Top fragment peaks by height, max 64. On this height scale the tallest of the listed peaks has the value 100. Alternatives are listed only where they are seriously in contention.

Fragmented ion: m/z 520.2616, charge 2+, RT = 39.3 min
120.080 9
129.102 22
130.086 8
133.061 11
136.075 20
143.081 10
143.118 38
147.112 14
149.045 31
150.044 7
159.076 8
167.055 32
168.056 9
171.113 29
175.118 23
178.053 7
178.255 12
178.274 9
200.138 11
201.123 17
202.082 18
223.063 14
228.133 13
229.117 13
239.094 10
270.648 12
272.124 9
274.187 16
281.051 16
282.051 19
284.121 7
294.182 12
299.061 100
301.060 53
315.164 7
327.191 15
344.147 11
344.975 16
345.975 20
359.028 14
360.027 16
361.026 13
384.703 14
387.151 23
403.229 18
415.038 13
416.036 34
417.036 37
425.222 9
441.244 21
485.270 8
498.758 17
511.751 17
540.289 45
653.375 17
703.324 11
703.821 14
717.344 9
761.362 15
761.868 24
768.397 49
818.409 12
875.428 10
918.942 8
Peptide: (+43.01)-DIDIHEVR (confidence 85%)
Modifications: carbamylation on the N-terminus | Formula: C43H70N14O16 | Theoretical neutral mass: 1038.5094 Da | Precursor error: -0.7 ppm | Explained intensity: 24% | Protein: Heterogeneous nuclear ribonucleoprotein U (Hnrnpu, Q8VEK3) | Position in protein: 329-336 | Measured neutral mass: 1038.509 Da | Order taken from the database: none
What each peak is:
120.080 9 ?
129.102 22 ?
130.086 8 ?
133.061 11 ?
136.075 20 ?
143.081 10 ?
143.118 38 ?
147.112 14 ?
149.045 31 ?
150.044 7 ?
159.076 8 ?
167.055 32 ?
168.056 9 ?
171.113 29 ?
175.118 23 y1
178.053 7 ?
178.255 12 ?
178.274 9 ?
200.138 11 ?
201.123 17 ?
202.082 18 ?
223.063 14 ?
228.133 13 ?
229.117 13 ?
239.094 10 ?
270.648 12 y4++
272.124 9 b2
274.187 16 y2
281.051 16 ?
282.051 19 ?
284.121 7 ?
294.182 12 ?
299.061 100 ?
301.060 53 ?
315.164 7 ?
327.191 15 y5++
344.147 11 ?
344.975 16 ?
345.975 20 ?
359.028 14 ?
360.027 16 ?
361.026 13 ?
384.703 14 y6++
387.151 23 b3
403.229 18 y3
415.038 13 ?
416.036 34 ?
417.036 37 ?
425.222 9 ?
441.244 21 y7++
485.270 8 ?
498.758 17 ?
511.751 17 precursor-NH3++
540.289 45 y4
653.375 17 y5
703.324 11 ?
703.821 14 ?
717.344 9 ?
761.362 15 ?
761.868 24 ?
768.397 49 y6
818.409 12 ?
875.428 10 ?
918.942 8 ?

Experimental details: The sample was prepared from Mus musculus. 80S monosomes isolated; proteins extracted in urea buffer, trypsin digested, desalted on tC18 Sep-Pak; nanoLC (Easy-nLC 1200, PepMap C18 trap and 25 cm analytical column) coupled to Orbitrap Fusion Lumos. Sample details: material: liver; time: adult; extract: 80S ribosome (monosome) proteins. Proteins were subjected to digestion with trypsin. MS2 spectra: HCD, acquired on Orbitrap Fusion Lumos.